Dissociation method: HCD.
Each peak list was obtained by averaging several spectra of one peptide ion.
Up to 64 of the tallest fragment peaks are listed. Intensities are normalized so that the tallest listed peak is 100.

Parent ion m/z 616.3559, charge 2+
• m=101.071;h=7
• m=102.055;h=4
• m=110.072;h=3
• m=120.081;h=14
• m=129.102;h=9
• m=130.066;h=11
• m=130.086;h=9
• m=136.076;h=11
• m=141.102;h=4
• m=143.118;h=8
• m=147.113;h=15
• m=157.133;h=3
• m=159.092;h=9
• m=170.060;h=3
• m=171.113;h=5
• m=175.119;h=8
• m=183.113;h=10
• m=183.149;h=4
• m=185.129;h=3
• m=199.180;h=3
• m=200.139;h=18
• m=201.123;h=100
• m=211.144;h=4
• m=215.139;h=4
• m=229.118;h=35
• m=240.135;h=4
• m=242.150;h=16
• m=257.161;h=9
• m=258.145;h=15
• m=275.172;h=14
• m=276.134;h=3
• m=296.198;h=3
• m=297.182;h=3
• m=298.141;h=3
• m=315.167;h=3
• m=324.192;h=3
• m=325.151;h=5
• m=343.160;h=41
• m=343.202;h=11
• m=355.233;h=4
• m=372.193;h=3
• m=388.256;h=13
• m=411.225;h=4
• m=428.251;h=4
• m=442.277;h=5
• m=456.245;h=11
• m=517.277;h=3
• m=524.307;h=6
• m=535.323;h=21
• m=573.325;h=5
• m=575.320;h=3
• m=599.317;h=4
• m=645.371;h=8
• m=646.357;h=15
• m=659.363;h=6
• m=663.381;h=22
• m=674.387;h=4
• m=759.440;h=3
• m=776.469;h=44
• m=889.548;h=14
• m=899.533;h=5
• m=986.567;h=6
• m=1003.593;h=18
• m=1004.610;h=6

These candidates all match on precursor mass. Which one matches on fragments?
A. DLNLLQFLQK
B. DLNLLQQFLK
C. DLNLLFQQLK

A
Number of matched b and y ions: 11 for A, 9 for B and 9 for C.

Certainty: 0.99
Peak identities:
immonium Q 101.071
immonium F 120.081
y_1-H2O 129.102
y_1-NH3 130.086
y_1 147.113
a_2 201.123
b_2 229.118
int(LQ) 242.150
y_2-H2O 257.161
y_2-NH3 258.145
y_2 275.172
int(QF) 276.134
a_3 315.167
b_3-H2O 325.151
b_3 343.160
int(LLQ) 355.233
y_3 388.256
a_4 428.251
b_4 456.245
int(QFLQ) 517.277
y_4 535.323
y_5-NH3 646.357
y_5 663.381
y_6-NH3 759.440
y_6 776.469
y_7 889.548
y_8-NH3 986.567
y_8 1003.593
y_8 13C 1004.610